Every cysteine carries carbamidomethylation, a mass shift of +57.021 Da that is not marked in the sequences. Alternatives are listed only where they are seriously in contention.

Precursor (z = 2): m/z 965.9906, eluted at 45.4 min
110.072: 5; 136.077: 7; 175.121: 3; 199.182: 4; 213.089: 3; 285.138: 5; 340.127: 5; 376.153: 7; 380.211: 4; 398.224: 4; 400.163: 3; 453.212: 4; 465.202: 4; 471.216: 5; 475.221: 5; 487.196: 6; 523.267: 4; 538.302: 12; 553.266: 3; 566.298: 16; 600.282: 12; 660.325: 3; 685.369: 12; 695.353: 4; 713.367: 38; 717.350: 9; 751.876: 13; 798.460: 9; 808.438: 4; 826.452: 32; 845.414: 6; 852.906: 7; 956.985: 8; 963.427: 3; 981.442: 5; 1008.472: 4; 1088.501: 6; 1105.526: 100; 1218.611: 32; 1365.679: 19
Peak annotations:
175.121  y1
523.267  y4
660.325  y5
717.350  y6
845.414  y7
1008.472  y8
1105.526  y9
553.266  y9^2+
1218.611  y10
1365.679  y11
751.876  y12^2+
852.906  y14^2+
566.298  b5
713.367  b6
826.452  b7
1088.501  y9-NH3
695.353  b6-H2O
808.438  b7-H2O
199.182  a2
538.302  a5
685.369  a6
798.460  a7
956.985  prec-H2O^2+
285.138  internal-HF
340.127  internal-SDH
398.224  internal-HFL
400.163  internal-DHF
453.212  internal-LSDH
487.196  internal-SDHF
110.072  imm H
136.077  imm Y
ID: LLSDHFLPYQGHNSFR, 0.99
Monoisotopic mass: 1929.9486 Da
Error: +9.4 ppm
Matched intensity: 89%
Observed mass: 1929.967 Da
Order not shown by the fragments: S3-D4, N13-F15

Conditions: The sample was obtained from Homo sapiens. How were the ions fragmented? By HCD.